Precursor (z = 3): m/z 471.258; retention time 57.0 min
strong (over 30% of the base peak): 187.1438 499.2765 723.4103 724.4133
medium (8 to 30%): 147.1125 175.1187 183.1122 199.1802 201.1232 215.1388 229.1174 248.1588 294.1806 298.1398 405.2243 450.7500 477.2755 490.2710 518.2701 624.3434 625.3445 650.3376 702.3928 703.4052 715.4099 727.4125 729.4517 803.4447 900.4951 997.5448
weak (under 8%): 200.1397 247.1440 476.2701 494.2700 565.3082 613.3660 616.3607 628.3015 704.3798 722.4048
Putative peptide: LDSVPPTAISHFK - near certain
Modified residues: none; Formula: C65H102N16O19; Calculated monoisotopic mass: 1410.7507 Da; From protein: Nucleolar RNA helicase 2 (DDX21, Q9NR30); Protein positions: 583-595; Precursor neutral mass: 1410.752 Da
Ion assignments: {"y1": 147.11, "a2": 201.12, "b2": 229.12, "y2": 294.18, "b3-H2O": 298.14, "y8 2+": 450.75, "y9-H2O 2+": 490.27, "y9 2+": 499.28, "y4": 518.27, "y6": 702.39, "y7": 803.44, "y8": 900.50, "y9": 997.54}

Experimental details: Material from Homo sapiens was analysed. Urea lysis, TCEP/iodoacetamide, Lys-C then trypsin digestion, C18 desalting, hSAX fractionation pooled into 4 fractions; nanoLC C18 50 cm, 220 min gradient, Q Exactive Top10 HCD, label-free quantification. Sample conditions: strain: NB4; material: cells; medium: RPMI-1640; method: label-free nanoLC-MS/MS, Q Exactive, Top10 HCD. The fragmentation method was HCD.